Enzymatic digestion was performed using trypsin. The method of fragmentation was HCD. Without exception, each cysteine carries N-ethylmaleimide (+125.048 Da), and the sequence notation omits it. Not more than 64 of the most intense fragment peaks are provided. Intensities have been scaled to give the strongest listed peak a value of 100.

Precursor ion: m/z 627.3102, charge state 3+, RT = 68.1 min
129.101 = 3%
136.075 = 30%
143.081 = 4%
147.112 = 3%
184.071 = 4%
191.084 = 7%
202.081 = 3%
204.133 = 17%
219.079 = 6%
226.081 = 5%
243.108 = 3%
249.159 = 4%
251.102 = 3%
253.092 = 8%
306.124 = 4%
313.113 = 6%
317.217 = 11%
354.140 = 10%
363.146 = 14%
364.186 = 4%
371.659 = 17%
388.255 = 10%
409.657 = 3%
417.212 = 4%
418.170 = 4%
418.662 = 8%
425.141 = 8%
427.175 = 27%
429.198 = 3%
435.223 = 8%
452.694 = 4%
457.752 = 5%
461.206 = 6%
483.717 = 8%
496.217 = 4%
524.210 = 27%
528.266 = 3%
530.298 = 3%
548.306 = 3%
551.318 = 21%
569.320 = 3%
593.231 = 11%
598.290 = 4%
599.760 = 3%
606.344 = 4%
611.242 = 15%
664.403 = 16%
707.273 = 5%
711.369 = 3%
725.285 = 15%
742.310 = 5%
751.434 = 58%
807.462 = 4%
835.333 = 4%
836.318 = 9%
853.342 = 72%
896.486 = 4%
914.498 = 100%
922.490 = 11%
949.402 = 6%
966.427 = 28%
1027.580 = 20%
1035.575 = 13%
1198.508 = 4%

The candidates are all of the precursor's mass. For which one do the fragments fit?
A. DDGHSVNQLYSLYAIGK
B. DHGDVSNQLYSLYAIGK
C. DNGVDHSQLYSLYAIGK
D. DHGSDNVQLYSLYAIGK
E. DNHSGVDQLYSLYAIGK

It's B: DHGDVSNQLYSLYAIGK. Compare the matched b and y ions: 19 for A, 21 for B, 16 for C, 17 for D and 17 for E.

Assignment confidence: 99%
What each peak is: [(129.101, "y1-H2O"), (136.075, "Y immonium"), (147.112, "y1"), (184.071, "int. SN-H2O"), (202.081, "int. SN"), (204.133, "y2"), (243.108, "int. NQ"), (251.102, "int. YS"), (253.092, "b2"), (306.124, "b6++"), (317.217, "y3"), (354.140, "b7-H2O++"), (363.146, "b7++"), (364.186, "int. LYS"), (388.255, "y4"), (418.170, "b8-H2O++"), (418.662, "b8-NH3++"), (425.141, "b4"), (427.175, "b8++"), (435.223, "int. SLYA"), (457.752, "y8++"), (483.717, "b9++"), (496.217, "a5"), (524.210, "b5"), (551.318, "y5"), (569.320, "y10-H2O++"), (593.231, "b6-H2O"), (599.760, "b11-H2O++"), (611.242, "b6"), (664.403, "y6"), (707.273, "b7-H2O"), (725.285, "b7"), (751.434, "y7"), (835.333, "b8-H2O"), (836.318, "b8-NH3"), (853.342, "b8"), (896.486, "y8-H2O"), (914.498, "y8"), (949.402, "b9-NH3"), (966.427, "b9"), (1027.580, "y9"), (1198.508, "b11-H2O")]